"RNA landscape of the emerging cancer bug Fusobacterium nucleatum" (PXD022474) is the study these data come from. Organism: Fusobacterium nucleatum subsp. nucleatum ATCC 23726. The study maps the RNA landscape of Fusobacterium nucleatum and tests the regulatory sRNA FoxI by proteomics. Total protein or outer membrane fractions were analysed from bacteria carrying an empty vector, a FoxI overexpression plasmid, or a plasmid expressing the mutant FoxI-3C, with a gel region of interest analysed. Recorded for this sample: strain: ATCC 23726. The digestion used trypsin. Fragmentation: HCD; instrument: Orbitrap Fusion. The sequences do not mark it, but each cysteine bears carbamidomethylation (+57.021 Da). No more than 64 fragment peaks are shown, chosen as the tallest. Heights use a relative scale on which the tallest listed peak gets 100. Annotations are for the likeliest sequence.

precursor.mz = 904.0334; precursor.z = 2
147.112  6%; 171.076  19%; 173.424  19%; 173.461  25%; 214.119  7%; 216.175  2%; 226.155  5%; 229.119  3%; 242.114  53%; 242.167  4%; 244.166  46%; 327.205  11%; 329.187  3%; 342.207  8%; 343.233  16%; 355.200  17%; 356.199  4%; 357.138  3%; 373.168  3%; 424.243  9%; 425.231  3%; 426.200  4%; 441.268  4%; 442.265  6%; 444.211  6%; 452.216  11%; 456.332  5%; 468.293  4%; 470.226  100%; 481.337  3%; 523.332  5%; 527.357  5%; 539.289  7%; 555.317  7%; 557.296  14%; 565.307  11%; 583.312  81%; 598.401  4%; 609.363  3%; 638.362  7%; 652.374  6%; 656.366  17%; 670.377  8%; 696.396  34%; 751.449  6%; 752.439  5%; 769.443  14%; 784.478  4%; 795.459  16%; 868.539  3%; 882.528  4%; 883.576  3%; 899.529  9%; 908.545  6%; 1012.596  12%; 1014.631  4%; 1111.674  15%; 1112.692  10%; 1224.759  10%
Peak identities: y1 +K = 147.112, y2 +P = 244.166, y3 +V = 343.233, y5 +AL = 527.357, y6 +A = 598.401, y8 +SV = 784.478, y9 +D = 899.529, y10 +I = 1012.596, y11 +V = 1111.674, y12 +I = 1224.759, b2 +(+26)-SG = 171.076, b3 +A = 242.114, b4 +I = 355.200, b5 +D = 470.226, b6 +L = 583.312, b7 +I = 696.396, b8 +V = 795.459, b9 +I = 908.545, y2-H2O = 226.155, b5-H2O = 452.216, b6-H2O = 565.307, a3 = 214.119, a4 = 327.205, a6 = 555.317, internal ID = 229.119, internal DLIV = 441.268
Candidates:
1) (+26)-SGAIDLIVIDSVAALVPK (0.90)
Mods: an acetaldehyde adduct on the N-terminus
Calculated monoisotopic mass: 1806.0503 Da
Precursor mass error: +1.1 ppm
Taxon: Fusobacterium nucleatum
Measured neutral mass: 1806.052 Da